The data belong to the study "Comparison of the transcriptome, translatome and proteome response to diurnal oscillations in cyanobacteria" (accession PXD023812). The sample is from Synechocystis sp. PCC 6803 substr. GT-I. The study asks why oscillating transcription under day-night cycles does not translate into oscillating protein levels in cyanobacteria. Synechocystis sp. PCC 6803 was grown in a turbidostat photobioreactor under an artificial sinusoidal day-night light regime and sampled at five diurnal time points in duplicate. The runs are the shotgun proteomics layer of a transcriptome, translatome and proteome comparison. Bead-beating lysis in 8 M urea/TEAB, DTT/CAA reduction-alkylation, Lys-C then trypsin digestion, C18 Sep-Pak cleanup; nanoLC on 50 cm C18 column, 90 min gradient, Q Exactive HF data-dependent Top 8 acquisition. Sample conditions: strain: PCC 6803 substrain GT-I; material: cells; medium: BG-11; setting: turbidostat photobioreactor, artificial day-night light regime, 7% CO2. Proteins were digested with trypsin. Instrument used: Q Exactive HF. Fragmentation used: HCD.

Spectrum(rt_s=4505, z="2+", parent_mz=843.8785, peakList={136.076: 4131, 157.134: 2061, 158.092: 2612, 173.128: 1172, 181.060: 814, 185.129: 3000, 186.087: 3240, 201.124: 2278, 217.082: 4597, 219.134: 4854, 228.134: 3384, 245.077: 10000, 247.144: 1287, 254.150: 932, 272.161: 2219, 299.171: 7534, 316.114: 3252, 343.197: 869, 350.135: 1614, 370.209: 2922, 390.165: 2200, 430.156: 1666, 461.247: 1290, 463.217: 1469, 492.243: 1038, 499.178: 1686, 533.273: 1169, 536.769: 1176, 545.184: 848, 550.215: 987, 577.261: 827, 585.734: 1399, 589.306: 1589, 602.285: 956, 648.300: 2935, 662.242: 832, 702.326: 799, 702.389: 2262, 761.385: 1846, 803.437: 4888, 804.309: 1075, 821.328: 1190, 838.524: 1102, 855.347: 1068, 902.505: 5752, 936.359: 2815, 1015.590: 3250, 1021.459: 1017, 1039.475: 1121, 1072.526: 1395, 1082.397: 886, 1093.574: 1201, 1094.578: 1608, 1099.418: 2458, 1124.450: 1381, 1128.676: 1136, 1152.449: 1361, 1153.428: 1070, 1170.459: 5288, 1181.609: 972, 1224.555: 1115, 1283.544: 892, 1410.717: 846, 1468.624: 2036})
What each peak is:
- y2+, 219.134
- b2+, 245.077
- b3+, 316.114
- b4+, 430.156
- b5+, 545.184
- b7+, 821.328
- b8+, 936.359
- b9+, 1099.418
- b10+, 1170.459
- b11+, 1283.544
- b13+, 1468.624
- y2-H2O+, 201.124
- y3-H2O+, 272.161
- b7-NH3+, 804.309
- b9-NH3+, 1082.397
- b10-H2O+, 1152.449
- b10-NH3+, 1153.428
- a2+, 217.082
- int(AIN), 299.171
- int(DYA), 350.135
- int(AINA), 370.209
- int(LDYA), 463.217
- immonium Y, 136.076
Likeliest peptide: DEANS(+27.99)YLDYAINALS 0.55
Precursor neutral mass: 1685.742 Da